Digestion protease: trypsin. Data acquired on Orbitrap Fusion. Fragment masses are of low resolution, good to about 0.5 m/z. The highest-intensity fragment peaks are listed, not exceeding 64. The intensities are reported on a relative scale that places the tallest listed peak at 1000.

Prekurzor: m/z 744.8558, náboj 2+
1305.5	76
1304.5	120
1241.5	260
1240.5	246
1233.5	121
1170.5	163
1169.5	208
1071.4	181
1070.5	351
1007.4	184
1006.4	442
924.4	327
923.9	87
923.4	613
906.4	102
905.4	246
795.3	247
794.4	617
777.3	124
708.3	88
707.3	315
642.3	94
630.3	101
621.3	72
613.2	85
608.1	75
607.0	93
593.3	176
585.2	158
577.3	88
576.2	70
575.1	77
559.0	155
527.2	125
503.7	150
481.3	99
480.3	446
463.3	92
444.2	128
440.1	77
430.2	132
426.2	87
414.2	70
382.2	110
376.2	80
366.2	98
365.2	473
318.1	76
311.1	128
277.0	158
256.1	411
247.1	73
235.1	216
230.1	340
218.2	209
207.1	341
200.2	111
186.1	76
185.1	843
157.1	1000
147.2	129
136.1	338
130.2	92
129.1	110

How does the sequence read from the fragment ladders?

In neutral form, the 2+ precursor at m/z 744.8558 has a mass of 1487.697 Da.

y ions read from the C-terminal end; the starting point is water plus a proton (19.018):
y1 147.2: +128.2 = K/Q
y2 218.2: +71.0 = A
y3 365.2: +147.0 = F
y4 480.3: +115.1 = D
y5 593.3: +113.0 = L/I
y6 707.3: +114.0 = N
y7 794.4: +87.1 = S
y8 923.4: +129.0 = E
y9 1070.5: +147.1 = a mass that would fit F, or M(+15.99)
y10 1233.5: +163.0 = Y
y11 1304.5: +71.0 = A
Mass difference, last y ion to MH+: 184.2 = a gap consistent with A + L/I, or P + S

b series read N-terminus first; origin at a proton (1.007):
b2 185.1: +184.1 = a gap consistent with A + L/I, or P + S
b3 256.1: +71.0 = A

So far the sequence reads <184.1>AY<147.1>ESNLDFA(K/Q), with masses in place of the unread parts. L is written for L/I.

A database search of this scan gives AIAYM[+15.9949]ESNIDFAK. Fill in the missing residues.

AI weighs 184.121, for the gap of 184.1.
M[+15.9949] weighs 147.035, for the gap of 147.1.
Peptide mass: 1487.697 Da (calculated).

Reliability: 0.99
Annotation:
157.1	a2
185.1	b2
794.4	y7
923.4	y8
365.2	y3
480.3	y4
256.1	b3
1070.5	y9
136.1	Y immonium
707.3	y6
795.3	y7+i
905.4	y8-H2O
218.2	y2
1071.4	y9+i
593.3	y5
147.2	y1
1233.5	y10
1304.5	y11
200.2	y2-H2O
129.1	y1-H2O
481.3	y4+i
366.2	y3+i
463.3	y4-NH3
708.3	y6+i
1305.5	y11+i